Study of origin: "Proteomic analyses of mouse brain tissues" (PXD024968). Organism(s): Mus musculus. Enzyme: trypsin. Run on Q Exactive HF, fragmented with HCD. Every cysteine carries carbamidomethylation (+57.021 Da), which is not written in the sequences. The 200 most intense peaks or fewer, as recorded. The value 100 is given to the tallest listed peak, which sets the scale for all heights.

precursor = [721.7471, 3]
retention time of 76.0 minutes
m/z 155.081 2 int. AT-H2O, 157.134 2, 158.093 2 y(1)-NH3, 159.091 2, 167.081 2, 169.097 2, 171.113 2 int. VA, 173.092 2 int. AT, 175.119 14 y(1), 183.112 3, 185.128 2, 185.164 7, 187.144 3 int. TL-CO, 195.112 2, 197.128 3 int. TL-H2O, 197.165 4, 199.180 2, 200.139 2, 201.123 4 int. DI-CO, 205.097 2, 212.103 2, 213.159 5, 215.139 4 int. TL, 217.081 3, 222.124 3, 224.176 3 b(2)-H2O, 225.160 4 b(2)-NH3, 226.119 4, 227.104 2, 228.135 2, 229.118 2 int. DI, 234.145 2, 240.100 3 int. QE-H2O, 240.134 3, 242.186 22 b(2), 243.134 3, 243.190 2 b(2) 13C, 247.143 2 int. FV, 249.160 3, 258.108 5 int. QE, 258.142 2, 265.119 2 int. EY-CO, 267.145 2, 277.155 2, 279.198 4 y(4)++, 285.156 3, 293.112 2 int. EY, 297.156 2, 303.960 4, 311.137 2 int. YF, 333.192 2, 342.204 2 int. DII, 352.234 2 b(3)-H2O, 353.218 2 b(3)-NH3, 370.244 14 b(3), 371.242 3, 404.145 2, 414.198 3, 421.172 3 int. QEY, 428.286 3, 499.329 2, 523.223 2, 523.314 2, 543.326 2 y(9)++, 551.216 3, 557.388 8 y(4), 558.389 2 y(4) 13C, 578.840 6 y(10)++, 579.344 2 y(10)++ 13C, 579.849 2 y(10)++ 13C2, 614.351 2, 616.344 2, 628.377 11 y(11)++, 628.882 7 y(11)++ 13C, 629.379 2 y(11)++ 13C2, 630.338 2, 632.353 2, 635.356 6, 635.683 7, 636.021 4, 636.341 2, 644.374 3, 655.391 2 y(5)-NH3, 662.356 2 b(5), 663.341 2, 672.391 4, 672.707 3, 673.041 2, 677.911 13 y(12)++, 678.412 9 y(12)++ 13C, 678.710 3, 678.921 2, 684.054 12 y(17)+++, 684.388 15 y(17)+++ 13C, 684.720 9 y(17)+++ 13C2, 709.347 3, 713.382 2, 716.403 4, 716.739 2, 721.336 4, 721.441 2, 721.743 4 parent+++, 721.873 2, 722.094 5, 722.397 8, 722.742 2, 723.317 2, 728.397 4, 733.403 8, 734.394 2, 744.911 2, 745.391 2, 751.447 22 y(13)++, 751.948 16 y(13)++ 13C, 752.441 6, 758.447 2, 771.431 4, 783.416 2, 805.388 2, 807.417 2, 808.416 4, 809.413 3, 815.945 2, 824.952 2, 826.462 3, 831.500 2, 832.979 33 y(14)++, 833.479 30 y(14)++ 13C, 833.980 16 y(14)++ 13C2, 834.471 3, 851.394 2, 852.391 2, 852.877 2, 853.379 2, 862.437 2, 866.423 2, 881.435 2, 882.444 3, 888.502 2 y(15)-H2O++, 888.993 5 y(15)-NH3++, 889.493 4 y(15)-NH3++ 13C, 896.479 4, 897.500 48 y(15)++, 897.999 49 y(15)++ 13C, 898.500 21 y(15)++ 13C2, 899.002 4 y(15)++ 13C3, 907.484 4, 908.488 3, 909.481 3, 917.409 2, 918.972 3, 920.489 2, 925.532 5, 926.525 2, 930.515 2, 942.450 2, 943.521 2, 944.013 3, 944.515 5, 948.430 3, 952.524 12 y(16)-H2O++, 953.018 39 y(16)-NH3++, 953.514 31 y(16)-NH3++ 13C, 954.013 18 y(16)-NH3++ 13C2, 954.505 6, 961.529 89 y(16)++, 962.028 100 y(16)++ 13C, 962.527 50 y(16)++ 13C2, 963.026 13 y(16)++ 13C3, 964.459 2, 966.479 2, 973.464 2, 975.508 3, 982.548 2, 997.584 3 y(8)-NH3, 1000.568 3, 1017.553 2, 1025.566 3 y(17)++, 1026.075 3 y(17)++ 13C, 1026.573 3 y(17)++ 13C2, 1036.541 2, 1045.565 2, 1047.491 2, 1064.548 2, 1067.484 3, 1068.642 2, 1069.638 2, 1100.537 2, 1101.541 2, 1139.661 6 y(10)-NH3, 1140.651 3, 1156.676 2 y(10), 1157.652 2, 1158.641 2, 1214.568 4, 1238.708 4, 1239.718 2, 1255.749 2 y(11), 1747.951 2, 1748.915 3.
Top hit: LKQEYFVVAATLQDIIRR
Assignment confidence: 99%
PTMs: none | Monoisotopic mass: 2162.2212 Da | Explained intensity: 70% | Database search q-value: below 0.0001 | Order not fixed by the main ion series: A10-D14, I15-R17